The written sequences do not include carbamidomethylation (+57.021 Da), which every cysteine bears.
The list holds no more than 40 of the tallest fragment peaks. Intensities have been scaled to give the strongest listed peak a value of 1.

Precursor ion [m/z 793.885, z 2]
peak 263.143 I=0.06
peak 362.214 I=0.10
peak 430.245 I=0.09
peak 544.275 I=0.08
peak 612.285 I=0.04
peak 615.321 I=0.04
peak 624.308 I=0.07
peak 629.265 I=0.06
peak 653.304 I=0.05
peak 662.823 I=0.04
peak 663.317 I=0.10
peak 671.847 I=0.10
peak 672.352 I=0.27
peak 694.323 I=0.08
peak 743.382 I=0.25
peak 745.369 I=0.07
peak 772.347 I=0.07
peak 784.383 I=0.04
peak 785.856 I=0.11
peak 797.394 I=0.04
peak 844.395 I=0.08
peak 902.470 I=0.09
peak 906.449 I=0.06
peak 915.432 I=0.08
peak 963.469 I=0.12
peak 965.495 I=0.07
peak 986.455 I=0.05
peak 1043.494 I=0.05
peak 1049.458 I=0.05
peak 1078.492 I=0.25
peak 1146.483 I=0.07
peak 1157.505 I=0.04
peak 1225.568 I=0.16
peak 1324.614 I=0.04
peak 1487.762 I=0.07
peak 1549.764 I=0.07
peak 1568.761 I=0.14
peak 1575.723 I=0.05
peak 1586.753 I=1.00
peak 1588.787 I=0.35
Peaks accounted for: 430.245 -> y4, 615.321 -> y6, 672.352 -> y7, 743.382 -> y8, 906.449 -> y9, 963.469 -> y10, 1078.492 -> y11, 1225.568 -> y12, 1324.614 -> y13, 662.823 -> y13++, 263.143 -> b2, 362.214 -> b3, 624.308 -> b5, 844.395 -> b7, 915.432 -> b8, 1043.494 -> b10, 663.317 -> b6-H2O
Suggested sequence: VYVFDGYAGANPASR (prob. 99%)
Modifications: none
Chemical formula: C72H103N19O22
Calculated mass: 1585.7525 Da
Intensity explained: 40%
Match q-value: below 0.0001
Order taken from the database: V1-Y2, P12-R15

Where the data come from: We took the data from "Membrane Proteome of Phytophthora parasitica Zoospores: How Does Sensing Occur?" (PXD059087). The sample was prepared from Phytophthora nicotianae. Sample conditions: material: zoospore flagella membrane fraction; time: zoospore stage; medium: V8 liquid medium, then 2% water agar for 7 days, zoospores released in water; extract: membrane-enriched (Mem-PER), SDS-PAGE gel band in-gel tryptic digest. Protein digestion was performed with trypsin. Note that the instrument was timsTOF Pro.